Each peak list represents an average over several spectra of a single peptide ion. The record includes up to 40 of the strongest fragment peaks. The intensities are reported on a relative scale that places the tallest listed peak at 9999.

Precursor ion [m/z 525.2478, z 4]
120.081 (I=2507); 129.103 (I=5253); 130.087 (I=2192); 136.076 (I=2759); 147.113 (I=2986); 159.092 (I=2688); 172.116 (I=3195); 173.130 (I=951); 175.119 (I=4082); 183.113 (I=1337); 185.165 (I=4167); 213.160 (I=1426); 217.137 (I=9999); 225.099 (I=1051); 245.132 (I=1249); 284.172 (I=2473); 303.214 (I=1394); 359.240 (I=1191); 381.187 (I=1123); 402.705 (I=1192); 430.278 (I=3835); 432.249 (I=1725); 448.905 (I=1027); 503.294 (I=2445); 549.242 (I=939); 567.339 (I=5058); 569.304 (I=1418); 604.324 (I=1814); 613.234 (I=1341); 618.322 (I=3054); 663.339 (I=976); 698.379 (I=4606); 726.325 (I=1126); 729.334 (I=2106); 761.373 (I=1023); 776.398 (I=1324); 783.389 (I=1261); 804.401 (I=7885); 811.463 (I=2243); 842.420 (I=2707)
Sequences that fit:
1) M(ox)GAHAEIESNTVIC(cam)HGVEK | probable, 90%
PTMs: oxidation on M1 and carbamidomethylation on C14
Chemical formula: C86H140N26O31S2
Cleavages seen: 7 of 18
Taxon: Escherichia coli
Order taken from the database: M1-E6, E8-V12, G16-E18
Fragment ions: 129.10 y1-H2O | 130.09 y1-NH3 | 147.11 y1 | 432.25 y4 | 549.24 b6-CH4SO | 569.30 y5 | 613.23 b6 | 726.33 b7 | 729.33 y6 | 842.42 y7

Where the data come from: Species: Escherichia coli. Fragment ions were generated by HCD.